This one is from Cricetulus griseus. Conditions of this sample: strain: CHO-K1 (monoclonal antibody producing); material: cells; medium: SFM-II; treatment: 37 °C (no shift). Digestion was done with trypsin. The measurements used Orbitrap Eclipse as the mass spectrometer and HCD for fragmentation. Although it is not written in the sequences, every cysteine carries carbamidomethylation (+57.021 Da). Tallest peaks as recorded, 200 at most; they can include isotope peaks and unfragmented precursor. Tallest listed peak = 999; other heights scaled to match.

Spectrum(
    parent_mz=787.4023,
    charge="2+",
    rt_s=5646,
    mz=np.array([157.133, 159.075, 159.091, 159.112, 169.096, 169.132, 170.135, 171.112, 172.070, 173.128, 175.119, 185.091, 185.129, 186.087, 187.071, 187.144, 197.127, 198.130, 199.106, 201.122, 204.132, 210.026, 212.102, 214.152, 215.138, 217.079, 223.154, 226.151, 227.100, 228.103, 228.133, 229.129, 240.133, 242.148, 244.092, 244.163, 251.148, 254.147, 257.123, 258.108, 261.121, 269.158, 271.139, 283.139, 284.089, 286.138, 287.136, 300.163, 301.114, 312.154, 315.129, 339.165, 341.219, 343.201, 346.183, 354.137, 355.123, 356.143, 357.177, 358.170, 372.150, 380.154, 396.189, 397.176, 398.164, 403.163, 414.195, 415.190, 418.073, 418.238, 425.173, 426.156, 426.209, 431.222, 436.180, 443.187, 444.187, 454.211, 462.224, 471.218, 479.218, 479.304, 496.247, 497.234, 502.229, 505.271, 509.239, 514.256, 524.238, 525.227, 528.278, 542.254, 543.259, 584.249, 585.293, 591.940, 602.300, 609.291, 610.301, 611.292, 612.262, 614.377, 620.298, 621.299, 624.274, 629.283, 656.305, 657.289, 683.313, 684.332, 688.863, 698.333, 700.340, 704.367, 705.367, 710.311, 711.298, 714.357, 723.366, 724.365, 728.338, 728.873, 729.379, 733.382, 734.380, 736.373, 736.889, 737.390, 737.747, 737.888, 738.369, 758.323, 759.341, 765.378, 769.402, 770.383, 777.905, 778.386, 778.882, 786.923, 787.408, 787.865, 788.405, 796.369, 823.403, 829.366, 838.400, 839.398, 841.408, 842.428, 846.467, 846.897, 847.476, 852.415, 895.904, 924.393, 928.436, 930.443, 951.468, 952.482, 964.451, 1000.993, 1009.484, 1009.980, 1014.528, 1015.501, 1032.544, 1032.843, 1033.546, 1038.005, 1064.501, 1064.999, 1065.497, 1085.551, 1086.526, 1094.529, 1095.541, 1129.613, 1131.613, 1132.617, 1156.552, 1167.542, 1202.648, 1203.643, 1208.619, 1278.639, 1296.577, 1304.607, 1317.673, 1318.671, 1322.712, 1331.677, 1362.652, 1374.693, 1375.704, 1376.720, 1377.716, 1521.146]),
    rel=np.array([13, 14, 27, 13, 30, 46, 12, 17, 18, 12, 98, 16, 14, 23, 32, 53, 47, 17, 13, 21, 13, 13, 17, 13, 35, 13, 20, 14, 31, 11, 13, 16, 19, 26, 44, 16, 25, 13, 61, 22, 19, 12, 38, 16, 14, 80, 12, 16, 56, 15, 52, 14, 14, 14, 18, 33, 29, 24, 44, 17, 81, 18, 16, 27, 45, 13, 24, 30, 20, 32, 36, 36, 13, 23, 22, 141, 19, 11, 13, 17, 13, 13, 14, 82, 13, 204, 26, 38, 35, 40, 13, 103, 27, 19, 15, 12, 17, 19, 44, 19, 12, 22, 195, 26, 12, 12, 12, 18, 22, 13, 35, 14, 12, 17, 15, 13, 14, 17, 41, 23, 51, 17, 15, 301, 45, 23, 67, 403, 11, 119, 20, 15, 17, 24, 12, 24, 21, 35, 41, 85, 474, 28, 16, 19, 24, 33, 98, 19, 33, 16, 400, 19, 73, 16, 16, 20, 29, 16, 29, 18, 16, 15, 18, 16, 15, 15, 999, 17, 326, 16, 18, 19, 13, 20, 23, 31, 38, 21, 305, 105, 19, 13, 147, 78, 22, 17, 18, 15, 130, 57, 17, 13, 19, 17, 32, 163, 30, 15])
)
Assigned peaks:
- 159.075: internal DA-CO
- 159.091: immonium W
- 171.112: internal AV
- 175.119: y1
- 186.087: internal GQ
- 187.071: internal DA
- 229.129: a3
- 244.092: internal QD
- 257.123: b3
- 286.138: internal DAV
- 301.114: internal GQD
- 315.129: internal QDA
- 354.137: b4-H2O
- 355.123: b4-NH3
- 372.150: b4
- 414.195: internal QDAV
- 415.190: a5
- 418.238: y4
- 425.173: b5-H2O
- 426.156: b5-NH3
- 443.187: b5
- 444.187: b5 13C
- 505.271: y5
- 524.238: b6-H2O
- 525.227: b6-NH3
- 528.278: internal WLLD
- 542.254: b6
- 543.259: b6 13C
- 620.298: y6
- 621.299: y6 13C
- 700.340: a7
- 711.298: b7-NH3
- 714.357: y13-H2O(2+)
- 723.366: y13(2+)
- 728.338: b7
- 733.382: y7
- 734.380: y7 13C
- 778.386: p-H2O(2+)
- 778.882: p-NH3(2+)
- 823.403: b8-H2O
- 841.408: b8
- 846.467: y8
- 847.476: y8 13C
- 1014.528: y9-H2O
- 1032.544: y9
- 1033.546: y9 13C
- 1131.613: y10
- 1132.617: y10 13C
- 1156.552: b11
- 1202.648: y11
- 1203.643: y11 13C
- 1317.673: y12
- 1318.671: y12 13C
Candidate peptides:
- AGQDAVWLLDSGSVR: 0.99
Mods: none | Monoisotopic mass: 1572.7896 Da | Explained intensity: 54% | Bonds covered: 11 of 14 | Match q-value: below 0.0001 | Source protein: Sulfhydryl oxidase (Qsox2, A0A8C2MNR9) | Residues: 49-63 | Neutral mass: 1572.790 Da | Order taken from the database: A1-G2, G12-V14